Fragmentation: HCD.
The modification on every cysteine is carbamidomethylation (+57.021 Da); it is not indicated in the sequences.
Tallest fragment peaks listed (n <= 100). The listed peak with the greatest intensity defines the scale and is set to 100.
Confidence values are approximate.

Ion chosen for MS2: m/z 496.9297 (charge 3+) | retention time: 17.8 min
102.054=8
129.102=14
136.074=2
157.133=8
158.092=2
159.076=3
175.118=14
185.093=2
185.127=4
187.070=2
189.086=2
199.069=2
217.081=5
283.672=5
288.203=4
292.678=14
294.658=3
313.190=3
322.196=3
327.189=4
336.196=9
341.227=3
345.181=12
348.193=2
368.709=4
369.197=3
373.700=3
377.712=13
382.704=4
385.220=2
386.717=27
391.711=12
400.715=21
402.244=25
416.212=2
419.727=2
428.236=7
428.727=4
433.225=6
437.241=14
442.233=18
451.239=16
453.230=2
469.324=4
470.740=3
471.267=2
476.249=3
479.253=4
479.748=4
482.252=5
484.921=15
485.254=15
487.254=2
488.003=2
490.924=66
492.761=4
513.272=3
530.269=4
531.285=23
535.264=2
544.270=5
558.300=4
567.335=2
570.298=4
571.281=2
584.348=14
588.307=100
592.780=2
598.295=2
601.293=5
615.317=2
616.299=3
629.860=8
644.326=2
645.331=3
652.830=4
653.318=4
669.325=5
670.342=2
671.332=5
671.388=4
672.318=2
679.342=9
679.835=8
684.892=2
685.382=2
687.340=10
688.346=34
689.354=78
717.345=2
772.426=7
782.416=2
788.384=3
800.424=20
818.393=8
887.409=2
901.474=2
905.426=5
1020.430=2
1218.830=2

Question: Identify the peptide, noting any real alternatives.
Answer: LARKDSETGENIR
Estimated probability: 0.99

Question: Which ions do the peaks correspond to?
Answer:
102.05 → imm. E
157.13 → a2
158.09 → y1-NH3
159.08 → TG internal
175.12 → y1
185.13 → b2
187.07 → GE internal
189.09 → SE-CO internal
199.07 → SE-H2O internal
217.08 → SE internal
283.67 → b5-H2O 2+
288.20 → y2
292.68 → b5 2+
294.66 → y5 2+
327.19 → b6-H2O 2+
336.20 → b6 2+
341.23 → b3
345.18 → y6 2+
385.22 → y3-NH3
391.71 → b7-H2O 2+
400.72 → b7 2+
402.24 → y3
442.23 → b8-H2O 2+
451.24 → b8 2+
469.32 → b4
470.74 → b9-H2O 2+
471.27 → ARKD internal
479.75 → b9 2+
490.92 → precursor-H2O 3+
513.27 → y4-H2O
531.29 → y4
535.26 → b10-H2O 2+
544.27 → b10 2+
570.30 → y5-H2O
571.28 → y5-NH3
584.35 → b5
588.31 → y5
592.78 → b11-NH3 2+
601.29 → b11 2+
652.83 → y11 2+
671.39 → b6
679.34 → y12-H2O 2+
679.84 → y12-NH3 2+
688.35 → y12 2+
689.35 → y6
772.43 → a7
782.42 → b7-H2O
800.42 → b7
818.39 → y7
887.41 → y8-H2O
901.47 → b8
905.43 → y8

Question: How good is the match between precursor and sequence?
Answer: The calculated m/z is 496.9303, so the error is -1.3 ppm.

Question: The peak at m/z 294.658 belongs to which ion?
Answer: At m/z 294.658 the ion is y5 2+, which denotes the last 5 residues (GENIR), charge 2+.